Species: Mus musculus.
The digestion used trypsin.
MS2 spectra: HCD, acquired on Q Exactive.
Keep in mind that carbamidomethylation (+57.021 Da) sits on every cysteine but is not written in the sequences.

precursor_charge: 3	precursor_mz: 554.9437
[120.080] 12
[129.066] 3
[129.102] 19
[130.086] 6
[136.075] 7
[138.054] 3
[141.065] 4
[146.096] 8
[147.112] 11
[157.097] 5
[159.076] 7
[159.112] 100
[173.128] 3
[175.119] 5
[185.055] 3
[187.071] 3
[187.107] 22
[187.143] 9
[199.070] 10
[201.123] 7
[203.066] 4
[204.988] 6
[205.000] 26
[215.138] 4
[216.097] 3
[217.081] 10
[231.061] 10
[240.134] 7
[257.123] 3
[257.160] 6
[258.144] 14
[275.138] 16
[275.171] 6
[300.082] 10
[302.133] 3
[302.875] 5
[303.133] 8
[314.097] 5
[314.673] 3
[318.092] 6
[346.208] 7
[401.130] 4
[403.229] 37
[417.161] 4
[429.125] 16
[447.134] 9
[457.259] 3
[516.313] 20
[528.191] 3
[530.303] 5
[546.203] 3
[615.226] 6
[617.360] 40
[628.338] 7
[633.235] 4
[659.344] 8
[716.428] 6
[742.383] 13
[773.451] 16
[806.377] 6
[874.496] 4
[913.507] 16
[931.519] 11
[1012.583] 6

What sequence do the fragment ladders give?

The precursor m/z of 554.9437 at charge 3+ translates to a neutral mass of 1661.809 Da.

For the y series, read from the C-terminus and start from water plus a proton (19.018):
y1 147.112: +128.094 = K
y2 275.171: +128.059 = Q
y3 346.208: +71.037 = A
y4 403.229: +57.021 = G
y5 516.313: +113.084 = L/I
y6 617.360: +101.047 = T
y7 716.428: +99.068 = V
y8 773.451: +57.023 = G
y9 874.496: +101.045 = T
y10 931.519: +57.023 = G
Remaining mass between the last y ion and MH+: 731.30 = a gap, not read here

Reading the b ions from the N-terminus, with a proton (1.007) as the start:
b2 187.107: +186.100 = a gap that may be S + V (this step gives no order)
b3 302.133: +115.026 = D
b4 417.161: +115.028 = D
b6 633.235: +216.074 = a gap that may be D + T, or E + S (this step gives no order)

Between the cleavages of b 633.235 and y 931.519, by the precursor mass: 99.07 = V

Combined: (186.100 Da)DD(216.074 Da)VGTGVTLGAQK. These steps give only the mass of each gap. Leu and Ile weigh the same, so both are written L.

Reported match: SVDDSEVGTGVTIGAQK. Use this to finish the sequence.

186.100 Da is SV, whose residues add up to 186.100.
216.074 Da is SE, whose residues add up to 216.075.
Its calculated mass is 1661.811 Da, and the precursor gives 1661.809.

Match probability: 98%
Marked peaks:
mz,ion
159.11,a2
617.36,y6
403.23,y4
187.11,b2
516.31,y5
129.10,y1-18
913.51,y10-18
773.45,y8
258.14,y2-17
931.52,y10
147.11,y1
300.08,internal-DDS-18
199.07,internal-SE-18
217.08,internal-SE
231.06,internal-DD
187.14,internal-TI-28
447.13,internal-DDSE
201.12,internal-VT
159.08,internal-GT
346.21,y3
615.23,b6-18
130.09,y1-17
1012.58,y11-18
716.43,y7
318.09,internal-DDS
275.17,y2
257.16,y2-18
157.10,internal-VG
417.16,b4
215.14,internal-TI
203.07,internal-DS
141.07,internal-GT-18
633.24,b6
874.50,y9
129.07,internal-GA
457.26,y10-18^2
185.06,internal-DS-18
173.13,internal-VT-28
302.13,b3
216.10,internal-GTG
257.12,internal-GAQ